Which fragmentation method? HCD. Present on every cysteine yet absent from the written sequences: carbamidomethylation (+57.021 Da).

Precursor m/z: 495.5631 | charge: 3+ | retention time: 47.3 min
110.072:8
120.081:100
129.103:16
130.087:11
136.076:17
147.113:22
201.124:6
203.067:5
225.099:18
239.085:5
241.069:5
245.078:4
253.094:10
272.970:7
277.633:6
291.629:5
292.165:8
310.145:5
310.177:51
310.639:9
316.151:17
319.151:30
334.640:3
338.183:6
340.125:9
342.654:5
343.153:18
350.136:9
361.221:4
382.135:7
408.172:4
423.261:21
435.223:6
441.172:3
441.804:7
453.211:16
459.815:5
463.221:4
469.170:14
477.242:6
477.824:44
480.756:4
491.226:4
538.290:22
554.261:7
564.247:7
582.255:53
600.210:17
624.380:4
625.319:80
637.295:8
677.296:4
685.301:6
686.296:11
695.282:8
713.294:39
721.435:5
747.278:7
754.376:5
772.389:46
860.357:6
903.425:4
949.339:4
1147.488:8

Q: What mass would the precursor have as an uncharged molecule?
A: 1483.667 Da; that is (m/z − 1.00728) times 3.

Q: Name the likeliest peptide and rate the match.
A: ISHDEMFSDIYK
Match confidence: 99%

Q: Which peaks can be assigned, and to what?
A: [(147.113, "y1"), (310.177, "y2"), (423.261, "y3"), (538.290, "y4"), (625.319, "y5"), (772.389, "y6"), (903.425, "y7"), (1147.488, "y9"), (686.296, "y11(2+)"), (201.124, "b2"), (338.183, "b3"), (453.211, "b4"), (582.255, "b5"), (291.629, "b5(2+)"), (713.294, "b6"), (860.357, "b7"), (129.103, "y1-H2O"), (130.087, "y1-NH3"), (292.165, "y2-H2O"), (754.376, "y6-H2O"), (677.296, "y11-H2O(2+)"), (564.247, "b5-H2O"), (695.282, "b6-H2O"), (554.261, "a5"), (685.301, "a6"), (203.067, "SD internal"), (225.099, "SH internal"), (245.078, "DE internal"), (253.094, "HD internal"), (316.151, "SDI internal"), (340.125, "SHD internal"), (350.136, "FSD internal"), (382.135, "HDE internal"), (463.221, "FSDI internal"), (469.170, "SHDE internal"), (110.072, "H immonium"), (120.081, "F immonium"), (136.076, "Y immonium")]

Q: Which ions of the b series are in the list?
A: b2, b3, b4, b5, b6 and b7.